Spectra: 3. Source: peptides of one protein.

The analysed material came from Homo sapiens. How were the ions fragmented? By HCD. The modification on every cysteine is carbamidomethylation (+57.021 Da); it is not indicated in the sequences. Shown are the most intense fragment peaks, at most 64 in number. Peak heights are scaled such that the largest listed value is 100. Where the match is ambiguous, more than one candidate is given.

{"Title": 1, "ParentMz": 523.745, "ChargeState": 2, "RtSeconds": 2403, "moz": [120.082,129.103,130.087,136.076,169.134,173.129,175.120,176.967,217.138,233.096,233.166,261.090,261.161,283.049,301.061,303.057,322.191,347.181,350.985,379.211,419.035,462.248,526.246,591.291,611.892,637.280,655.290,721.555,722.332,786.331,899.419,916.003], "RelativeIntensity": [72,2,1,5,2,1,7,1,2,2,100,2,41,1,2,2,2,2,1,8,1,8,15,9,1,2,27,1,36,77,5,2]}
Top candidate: FLMEM(ox)GFR
Confidence: 99%
Runners-up: none in contention
Peak identities:
  175.120 y1
  322.191 y2
  379.211 y3
  526.246 y4
  655.290 y5
  786.331 y6
  899.419 y7
  261.161 b2
  462.248 y4-CH4SO
  591.291 y5-CH4SO
  637.280 y5-H2O
  722.332 y6-CH4SO
  233.166 a2
  233.096 internal-ME-CO
  261.090 internal-ME
  120.082 imm(F)

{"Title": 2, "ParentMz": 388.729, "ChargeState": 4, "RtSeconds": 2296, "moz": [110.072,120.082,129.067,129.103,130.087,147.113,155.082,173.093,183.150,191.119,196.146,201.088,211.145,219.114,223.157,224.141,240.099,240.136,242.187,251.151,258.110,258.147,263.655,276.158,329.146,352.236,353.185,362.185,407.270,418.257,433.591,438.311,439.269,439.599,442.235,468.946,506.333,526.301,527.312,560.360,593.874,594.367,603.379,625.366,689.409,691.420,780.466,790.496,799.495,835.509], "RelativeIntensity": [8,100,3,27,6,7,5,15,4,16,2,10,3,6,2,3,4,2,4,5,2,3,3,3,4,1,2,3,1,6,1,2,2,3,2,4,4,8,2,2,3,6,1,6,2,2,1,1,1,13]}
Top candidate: FAEQLKPLVHLEK
Confidence: 99%
Runners-up: none in contention
Peak identities:
  147.113 y1
  276.158 y2
  526.301 y4
  263.655 y4^2
  625.366 y5
  835.509 y7
  418.257 y7^2
  468.946 y12^3
  219.114 b2
  129.103 y1-H2O
  130.087 y1-NH3
  258.147 y2-H2O
  593.874 y10-H2O^2
  594.367 y10-NH3^2
  191.119 a2
  173.093 internal-AE-CO
  183.150 internal-PL-CO
  201.088 internal-AE
  211.145 internal-PL
  223.157 internal-HL-CO
  240.099 internal-EQ-H2O
  242.187 internal-LK
  251.151 internal-HL
  258.110 internal-EQ
  329.146 internal-AEQ
  438.311 internal-KPLV
  442.235 internal-AEQL
  560.360 internal-PLVHL
  110.072 imm(H)
  120.082 imm(F)

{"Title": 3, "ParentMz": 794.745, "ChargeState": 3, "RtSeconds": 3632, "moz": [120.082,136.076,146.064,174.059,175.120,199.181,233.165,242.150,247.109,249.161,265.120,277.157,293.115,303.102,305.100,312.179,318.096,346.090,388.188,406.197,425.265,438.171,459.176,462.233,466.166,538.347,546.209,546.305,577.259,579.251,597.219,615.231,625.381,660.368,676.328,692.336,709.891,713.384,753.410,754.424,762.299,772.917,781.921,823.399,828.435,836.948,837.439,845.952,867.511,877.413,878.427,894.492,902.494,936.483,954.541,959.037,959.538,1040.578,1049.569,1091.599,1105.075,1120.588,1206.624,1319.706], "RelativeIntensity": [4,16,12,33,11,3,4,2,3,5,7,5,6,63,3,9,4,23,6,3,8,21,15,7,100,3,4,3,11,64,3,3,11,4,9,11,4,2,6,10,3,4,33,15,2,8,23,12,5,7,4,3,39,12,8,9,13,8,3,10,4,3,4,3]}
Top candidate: (ac)-MEYLLQGSVLDHSLESLIHR
Confidence: 99%
Runners-up: none in contention
Peak identities:
  175.120 y1
  312.179 y2
  425.265 y3
  538.347 y4
  625.381 y5
  754.424 y6
  867.511 y7
  954.541 y8
  1091.599 y9
  546.305 y9^2
  1206.624 y10
  1319.706 y11
  709.891 y12^2
  753.410 y13^2
  781.921 y14^2
  845.952 y15^2
  902.494 y16^2
  959.037 y17^2
  174.059 b1
  303.102 b2
  466.166 b3
  579.251 b4
  692.336 b5
  877.413 b7
  772.917 y14-H2O^2
  836.948 y15-H2O^2
  837.439 y15-NH3^2
  146.064 a1
  438.171 a3
  242.150 internal-LQ
  249.161 internal-YL-CO
  265.120 internal-EY-CO
  277.157 internal-YL
  293.115 internal-EY
  388.188 internal-EYL-H2O
  406.197 internal-EYL
  136.076 imm(Y)
  959.538 y17^2 isotope

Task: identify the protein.
Mediator of RNA polymerase II transcription subunit 18 (MED18, Q9BUE0).

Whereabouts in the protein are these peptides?
MEYLLQGSVLDHSLESLIHR (19-38), FLMEMGFR (117-124), FAEQLKPLVHLEK (189-201).

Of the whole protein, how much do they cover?
20% coverage, from 41 of 208 residues.